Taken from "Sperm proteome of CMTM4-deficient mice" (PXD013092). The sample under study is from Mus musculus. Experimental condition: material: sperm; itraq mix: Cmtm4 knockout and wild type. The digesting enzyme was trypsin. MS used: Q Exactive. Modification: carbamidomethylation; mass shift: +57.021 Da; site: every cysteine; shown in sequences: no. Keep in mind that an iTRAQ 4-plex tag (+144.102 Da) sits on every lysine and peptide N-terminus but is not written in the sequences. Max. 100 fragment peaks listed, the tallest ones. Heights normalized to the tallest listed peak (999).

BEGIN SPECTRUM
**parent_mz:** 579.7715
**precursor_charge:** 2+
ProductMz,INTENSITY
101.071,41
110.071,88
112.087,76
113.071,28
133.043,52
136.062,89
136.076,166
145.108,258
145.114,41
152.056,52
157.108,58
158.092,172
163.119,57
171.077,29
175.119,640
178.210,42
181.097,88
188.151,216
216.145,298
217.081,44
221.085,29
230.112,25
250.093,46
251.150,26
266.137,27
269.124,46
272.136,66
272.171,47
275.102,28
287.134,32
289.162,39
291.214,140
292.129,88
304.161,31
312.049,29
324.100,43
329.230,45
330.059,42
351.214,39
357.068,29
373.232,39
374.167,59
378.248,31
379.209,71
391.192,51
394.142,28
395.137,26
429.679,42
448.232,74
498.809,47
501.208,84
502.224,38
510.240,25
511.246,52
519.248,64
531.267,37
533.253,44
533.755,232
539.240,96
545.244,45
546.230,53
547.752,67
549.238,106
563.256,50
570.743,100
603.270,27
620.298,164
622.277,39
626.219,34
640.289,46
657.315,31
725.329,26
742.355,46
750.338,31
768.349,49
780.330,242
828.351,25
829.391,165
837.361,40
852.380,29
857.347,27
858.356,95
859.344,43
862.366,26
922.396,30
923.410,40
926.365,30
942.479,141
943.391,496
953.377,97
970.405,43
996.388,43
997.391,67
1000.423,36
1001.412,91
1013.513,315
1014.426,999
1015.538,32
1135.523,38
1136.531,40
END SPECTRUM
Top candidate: AYCTQSER
Assignment confidence: 99%
Formula: C44[13C]3H75N14[15N]O17S; Theoretical neutral mass: 1157.5257 Da; Precursor error: +2.4 ppm; Source protein: GDH/6PGL endoplasmic bifunctional protein (H6pd, Q8CFX1); Location: 374-381; Protein's organism: Mus musculus; Neutral mass: 1157.528 Da
Explained peaks:
- 101.071: Imm-Q
- 112.087: Imm-R-17
- 133.043: Imm-C(cam)
- 136.076: Imm-Y
- 145.108: whole tag
- 157.108: y1-18
- 158.092: y1-17
- 175.119: y1
- 188.151: a1
- 216.145: b1
- 287.134: y2-17
- 304.161: y2
- 351.214: a2
- 374.167: y3-17
- 379.209: b2
- 391.192: y3
- 502.224: y4-17
- 511.246: a3
- 519.248: y4
- 539.240: b3
- 603.270: y5-17
- 620.298: y5
- 622.277: b4-18
- 640.289: b4
- 750.338: b5-18
- 768.349: b5
- 780.330: y6
- 837.361: b6-18
- 926.365: y7-17
- 943.391: y7